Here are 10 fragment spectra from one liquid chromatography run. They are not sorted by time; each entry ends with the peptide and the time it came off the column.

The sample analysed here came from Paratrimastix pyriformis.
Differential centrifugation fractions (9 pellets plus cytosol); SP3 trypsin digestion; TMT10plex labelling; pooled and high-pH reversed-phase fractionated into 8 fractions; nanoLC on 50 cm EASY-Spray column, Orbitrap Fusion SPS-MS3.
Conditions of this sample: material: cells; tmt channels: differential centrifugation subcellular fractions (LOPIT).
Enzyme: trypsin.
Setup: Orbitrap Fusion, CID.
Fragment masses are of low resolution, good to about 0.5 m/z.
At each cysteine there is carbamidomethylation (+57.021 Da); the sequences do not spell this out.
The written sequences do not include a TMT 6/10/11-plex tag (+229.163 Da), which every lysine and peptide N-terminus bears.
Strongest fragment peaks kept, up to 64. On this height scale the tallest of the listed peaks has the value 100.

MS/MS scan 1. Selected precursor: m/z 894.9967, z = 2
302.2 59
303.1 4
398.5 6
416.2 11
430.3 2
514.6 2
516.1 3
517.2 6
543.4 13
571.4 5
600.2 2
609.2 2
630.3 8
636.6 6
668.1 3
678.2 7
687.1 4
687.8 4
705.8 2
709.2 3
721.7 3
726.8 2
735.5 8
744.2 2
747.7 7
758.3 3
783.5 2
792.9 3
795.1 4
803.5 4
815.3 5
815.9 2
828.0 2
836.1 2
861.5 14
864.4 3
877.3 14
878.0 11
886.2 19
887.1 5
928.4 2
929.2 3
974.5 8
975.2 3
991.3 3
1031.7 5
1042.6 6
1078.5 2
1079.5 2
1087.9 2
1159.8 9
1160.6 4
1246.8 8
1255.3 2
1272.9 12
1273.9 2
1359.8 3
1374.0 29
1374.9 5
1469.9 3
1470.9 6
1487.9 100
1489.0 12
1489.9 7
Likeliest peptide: SLIGFNLGQLTNPW - 0.99
Peak labels: y2 = 302.2; y3 = 416.2; y4 = 517.2; y5 = 630.3; y6 = 758.3; y9 = 1042.6; y11 = 1246.8; y12 = 1359.8; b2 = 430.3; b3 = 543.4; b5 = 747.7; b6 = 861.5; b7 = 974.5; b8 = 1031.7; b9 = 1159.8; b10 = 1272.9; b11 = 1374.0; b12 = 1487.9; b12-18 = 1469.9; b12-17 = 1470.9; p-18(2+) = 886.2; b10 iso1 = 1273.9; b11 iso1 = 1374.9; b12 iso1 = 1489.0
tR = 182.5 min

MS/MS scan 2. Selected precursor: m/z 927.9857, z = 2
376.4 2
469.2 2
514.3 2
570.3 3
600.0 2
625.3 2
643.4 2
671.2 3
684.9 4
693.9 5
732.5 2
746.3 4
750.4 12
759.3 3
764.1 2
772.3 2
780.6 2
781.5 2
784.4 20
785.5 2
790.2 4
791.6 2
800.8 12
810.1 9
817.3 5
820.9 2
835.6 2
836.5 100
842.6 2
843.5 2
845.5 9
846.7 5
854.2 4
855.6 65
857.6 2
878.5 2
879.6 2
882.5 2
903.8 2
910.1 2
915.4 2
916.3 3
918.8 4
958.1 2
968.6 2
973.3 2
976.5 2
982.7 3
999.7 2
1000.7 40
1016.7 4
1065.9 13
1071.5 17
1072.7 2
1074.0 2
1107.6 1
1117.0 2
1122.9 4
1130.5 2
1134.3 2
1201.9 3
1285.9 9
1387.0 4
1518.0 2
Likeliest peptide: QNQALAPIGYTMTAF - 0.99
Peak labels: y5 = 570.3; y7 = 790.2; y9 = 1000.7; y10 = 1071.5; b4 = 671.2; b5 = 784.4; b6 = 855.6; b8 = 1065.9; b9 = 1122.9; b10 = 1285.9; b11 = 1387.0; b12 = 1518.0; y7-18 = 772.3; y9-18 = 982.7; a4 = 643.4; b5 iso1 = 785.5; y10 iso1 = 1072.7
tR = 149.5 min

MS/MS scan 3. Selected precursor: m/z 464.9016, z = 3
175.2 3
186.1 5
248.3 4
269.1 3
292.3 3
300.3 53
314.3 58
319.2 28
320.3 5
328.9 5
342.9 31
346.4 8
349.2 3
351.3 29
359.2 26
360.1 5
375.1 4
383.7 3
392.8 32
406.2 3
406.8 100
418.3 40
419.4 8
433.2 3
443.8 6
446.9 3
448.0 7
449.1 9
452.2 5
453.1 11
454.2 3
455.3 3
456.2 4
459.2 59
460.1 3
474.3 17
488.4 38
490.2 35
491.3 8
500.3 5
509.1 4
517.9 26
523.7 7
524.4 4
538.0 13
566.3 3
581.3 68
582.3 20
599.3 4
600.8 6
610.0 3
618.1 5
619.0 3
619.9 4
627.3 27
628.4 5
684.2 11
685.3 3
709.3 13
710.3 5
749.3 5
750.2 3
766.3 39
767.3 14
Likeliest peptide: EMHGQYVGSR - 0.99
Peak labels: y1 = 175.2; y3 = 319.2; y4 = 418.3; y5 = 581.3; y6 = 709.3; y7 = 766.3; y7(2+) = 383.7; y8(2+) = 452.2; y9(2+) = 517.9; b1 = 359.2; b2 = 490.2; b3 = 627.3; b3(2+) = 314.3; b4 = 684.2; b4(2+) = 342.9; b5(2+) = 406.8; b6(2+) = 488.4; b7(2+) = 538.0; b8(2+) = 566.3; y6-18(2+) = 346.4; a3 = 599.3; p-18(3+) = 459.2; b1 iso1 = 360.1; y4 iso1 = 419.4; b2 iso1 = 491.3; y5 iso1 = 582.3; b3 iso1 = 628.4; b4 iso1 = 685.3; y6 iso1 = 710.3; y7 iso1 = 767.3
tR = 37.5 min

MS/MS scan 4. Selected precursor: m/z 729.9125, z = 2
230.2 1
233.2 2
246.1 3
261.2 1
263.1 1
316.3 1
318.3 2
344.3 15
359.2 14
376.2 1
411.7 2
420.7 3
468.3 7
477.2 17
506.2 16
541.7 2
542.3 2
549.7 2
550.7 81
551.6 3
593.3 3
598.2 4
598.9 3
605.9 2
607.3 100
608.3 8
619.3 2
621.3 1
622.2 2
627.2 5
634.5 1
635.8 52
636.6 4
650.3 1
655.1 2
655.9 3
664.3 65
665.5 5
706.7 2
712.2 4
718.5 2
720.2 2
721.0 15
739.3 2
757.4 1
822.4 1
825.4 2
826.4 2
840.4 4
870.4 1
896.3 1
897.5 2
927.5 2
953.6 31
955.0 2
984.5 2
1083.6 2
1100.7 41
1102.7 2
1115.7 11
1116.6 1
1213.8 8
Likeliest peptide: NPPSNTLFIGGL - 0.99
Peak labels: y3 = 246.1; y4 = 359.2; y5 = 506.2; y11 = 1115.7; b1 = 344.3; b5 = 739.3; b6 = 840.4; b7 = 953.6; b8 = 1100.7; b9 = 1213.8; b4-18 = 607.3; b8-17 = 1083.6; p-18(2+) = 721.0; b4-18 iso1 = 608.3; y11 iso1 = 1116.6
tR = 142.0 min

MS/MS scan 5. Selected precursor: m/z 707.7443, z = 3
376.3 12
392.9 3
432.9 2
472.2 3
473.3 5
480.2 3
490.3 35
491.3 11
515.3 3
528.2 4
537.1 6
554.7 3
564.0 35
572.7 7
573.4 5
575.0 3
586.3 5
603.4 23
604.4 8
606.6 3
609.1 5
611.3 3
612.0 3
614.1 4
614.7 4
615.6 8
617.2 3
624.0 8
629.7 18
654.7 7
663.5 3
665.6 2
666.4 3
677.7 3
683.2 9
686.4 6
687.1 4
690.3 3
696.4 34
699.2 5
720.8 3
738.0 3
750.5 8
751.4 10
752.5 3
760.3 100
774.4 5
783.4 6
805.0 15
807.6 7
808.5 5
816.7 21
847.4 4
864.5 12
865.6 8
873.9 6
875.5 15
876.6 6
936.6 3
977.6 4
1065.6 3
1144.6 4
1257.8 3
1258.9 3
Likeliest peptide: ATLVCTPTALNFLNK - 0.99
Peak labels: y1 = 376.3; y2 = 490.3; y3 = 603.4; y4 = 750.5; y5 = 864.5; y6 = 977.6; y9(2+) = 624.0; b3 = 515.3; b5 = 774.4; b6 = 875.5; b9 = 1144.6; b10 = 1257.8; b10(2+) = 629.7; b11(2+) = 686.4; b12(2+) = 760.3; b13(2+) = 816.7; y2-17 = 473.3; b9-18(2+) = 564.0; b12-18(2+) or b12-17(2+) = 751.4; y2 iso1 = 491.3; y3 iso1 = 604.4; y5 iso1 = 865.6; b6 iso1 = 876.6
tR = 136.1 min

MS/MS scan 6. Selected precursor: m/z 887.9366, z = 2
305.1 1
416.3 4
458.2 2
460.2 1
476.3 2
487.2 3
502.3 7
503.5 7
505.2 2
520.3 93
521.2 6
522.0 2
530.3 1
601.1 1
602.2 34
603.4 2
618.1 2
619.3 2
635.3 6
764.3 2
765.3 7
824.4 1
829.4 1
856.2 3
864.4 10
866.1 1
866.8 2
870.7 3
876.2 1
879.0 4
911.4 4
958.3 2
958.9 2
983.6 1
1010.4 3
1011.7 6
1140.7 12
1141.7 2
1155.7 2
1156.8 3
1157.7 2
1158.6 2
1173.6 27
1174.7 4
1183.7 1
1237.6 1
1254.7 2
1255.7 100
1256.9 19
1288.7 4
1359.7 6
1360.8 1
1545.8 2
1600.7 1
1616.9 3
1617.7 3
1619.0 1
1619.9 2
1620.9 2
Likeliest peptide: WADYVFEDPTFR - 0.99
Peak labels: y4 = 520.3; y5 = 635.3; y7 = 911.4; y8 = 1010.4; y9 = 1173.6; y10 = 1288.7; y11 = 1359.7; b1 = 416.3; b2 = 487.2; b3 = 602.2; b4 = 765.3; b5 = 864.4; b6 = 1011.7; b7 = 1140.7; b8 = 1255.7; y4-18 = 502.3; y9-18 = 1155.7; p-18(2+) = 879.0; y4 iso1 = 521.2; b3 iso1 = 603.4; b7 iso1 = 1141.7; y9 iso1 = 1174.7; b8 iso1 = 1256.9; y11 iso1 = 1360.8
tR = 136.6 min

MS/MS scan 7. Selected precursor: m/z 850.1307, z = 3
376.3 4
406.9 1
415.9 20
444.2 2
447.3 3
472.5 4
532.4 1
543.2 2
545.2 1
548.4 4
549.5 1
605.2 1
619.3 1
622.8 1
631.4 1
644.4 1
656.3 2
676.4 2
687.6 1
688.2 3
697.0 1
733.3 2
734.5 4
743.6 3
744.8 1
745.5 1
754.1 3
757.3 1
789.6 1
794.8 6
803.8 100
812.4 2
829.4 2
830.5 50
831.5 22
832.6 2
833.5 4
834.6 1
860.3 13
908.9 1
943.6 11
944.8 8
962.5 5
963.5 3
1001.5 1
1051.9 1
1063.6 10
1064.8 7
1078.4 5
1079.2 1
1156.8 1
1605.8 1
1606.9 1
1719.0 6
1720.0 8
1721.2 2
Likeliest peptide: DFIEVETPTMNVIPGGATAK - 0.99
Peak labels: y1 = 376.3; y2 = 447.3; y3 = 548.4; y5 = 676.4; y6 = 733.3; y7 = 830.5; y7(2+) = 415.9; y8 = 943.6; y8(2+) = 472.5; y13(2+) = 743.6; b5 = 833.5; b6 = 962.5; b7 = 1063.6; b11(2+) = 754.1; b12 = 1605.8; b12(2+) = 803.8; b13 = 1719.0; b13(2+) = 860.3; y7-18 = 812.4; y3 iso1 = 549.5; y7 iso1 = 831.5; b5 iso1 = 834.6; y8 iso1 = 944.8; b12 iso1 = 1606.9
tR = 135.6 min

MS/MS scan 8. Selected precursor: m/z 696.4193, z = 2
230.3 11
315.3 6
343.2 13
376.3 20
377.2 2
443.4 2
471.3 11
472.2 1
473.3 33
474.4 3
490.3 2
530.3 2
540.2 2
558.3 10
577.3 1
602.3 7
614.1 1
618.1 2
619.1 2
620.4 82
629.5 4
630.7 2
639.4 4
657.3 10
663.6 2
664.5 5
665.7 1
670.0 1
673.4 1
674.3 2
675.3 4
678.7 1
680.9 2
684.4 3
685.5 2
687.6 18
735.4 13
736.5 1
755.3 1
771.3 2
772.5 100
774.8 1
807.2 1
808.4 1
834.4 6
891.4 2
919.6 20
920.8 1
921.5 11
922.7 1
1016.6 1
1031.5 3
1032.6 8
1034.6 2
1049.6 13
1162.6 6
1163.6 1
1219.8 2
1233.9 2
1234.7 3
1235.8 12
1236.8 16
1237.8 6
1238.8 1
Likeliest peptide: IQSVDFPK - 0.99
Peak labels: y1 = 376.3; y2 = 473.3; y3 = 620.4; y4 = 735.4; y5 = 834.4; y6 = 921.5; y7 = 1049.6; b1 = 343.2; b2 = 471.3; b3 = 558.3; b4 = 657.3; b5 = 772.5; b6 = 919.6; b7 = 1016.6; y3-18 = 602.3; y7-18 = 1031.5; y7-17 = 1032.6; b4-18 = 639.4; a1 = 315.3; a2 = 443.4; a4 = 629.5; p-18(2+) = 687.6; y1 iso1 = 377.2; b2 iso1 = 472.2; y2 iso1 = 474.4; y4 iso1 = 736.5
tR = 97.7 min

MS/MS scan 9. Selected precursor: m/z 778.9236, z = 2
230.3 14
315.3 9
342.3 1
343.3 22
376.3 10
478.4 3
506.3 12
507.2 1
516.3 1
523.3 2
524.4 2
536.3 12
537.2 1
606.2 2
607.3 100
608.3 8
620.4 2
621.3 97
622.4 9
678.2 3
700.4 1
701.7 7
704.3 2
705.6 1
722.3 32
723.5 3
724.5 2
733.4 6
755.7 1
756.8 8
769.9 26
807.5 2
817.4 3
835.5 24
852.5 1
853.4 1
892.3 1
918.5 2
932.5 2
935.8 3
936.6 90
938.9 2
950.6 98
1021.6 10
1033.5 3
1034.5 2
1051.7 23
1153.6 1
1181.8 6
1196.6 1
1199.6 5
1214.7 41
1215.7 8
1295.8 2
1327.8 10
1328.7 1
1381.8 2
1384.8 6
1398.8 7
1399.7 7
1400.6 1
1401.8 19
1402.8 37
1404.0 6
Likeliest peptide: IYDTLDACK - 0.99
Peak labels: y1 = 376.3; y2 = 536.3; y3 = 607.3; y4 = 722.3; y6 = 936.6; y7 = 1051.7; y8 = 1214.7; b1 = 343.3; b2 = 506.3; b3 = 621.3; b6 = 950.6; b7 = 1021.6; b8 = 1181.8; y6-18 = 918.5; y7-18 = 1033.5; a1 = 315.3; a2 = 478.4; y5 or b5 = 835.5; p-18(2+) = 769.9; b2 iso1 = 507.2; y2 iso1 = 537.2; y3 iso1 = 608.3; b3 iso1 = 622.4; y4 iso1 = 723.5; y8 iso1 = 1215.7
tR = 96.0 min

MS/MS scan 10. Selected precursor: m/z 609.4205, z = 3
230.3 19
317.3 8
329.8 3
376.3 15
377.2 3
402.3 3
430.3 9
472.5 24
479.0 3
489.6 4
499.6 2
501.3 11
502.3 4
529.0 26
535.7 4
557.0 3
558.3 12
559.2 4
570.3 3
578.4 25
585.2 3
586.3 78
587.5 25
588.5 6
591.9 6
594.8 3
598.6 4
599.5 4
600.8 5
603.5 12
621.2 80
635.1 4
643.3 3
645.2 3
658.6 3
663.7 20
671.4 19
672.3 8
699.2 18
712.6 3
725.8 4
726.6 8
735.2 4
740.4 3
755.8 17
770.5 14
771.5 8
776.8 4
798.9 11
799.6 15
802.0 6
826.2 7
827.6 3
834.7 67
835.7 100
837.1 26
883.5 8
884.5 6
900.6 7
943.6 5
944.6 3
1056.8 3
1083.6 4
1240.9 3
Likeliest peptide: SLAGIVLKPLK - 0.99
Peak labels: y1 = 376.3; y3 = 586.3; y4 = 943.6; y4(2+) = 472.5; y5 = 1056.8; y5(2+) = 529.0; y6(2+) = 578.4; y7(2+) = 635.1; y8(2+) = 663.7; y9(2+) = 699.2; y10(2+) = 755.8; b1 = 317.3; b2 = 430.3; b3 = 501.3; b4 = 558.3; b5 = 671.4; b6 = 770.5; b7 = 883.5; b8 = 1240.9; b8(2+) = 621.2; a2 = 402.3; p-18(3+) = 603.5; y1 iso1 = 377.2; b3 iso1 = 502.3; b4 iso1 = 559.2; y3 iso1 = 587.5; b5 iso1 = 672.3; b6 iso1 = 771.5; b7 iso1 = 884.5; y4 iso1 = 944.6
tR = 114.9 min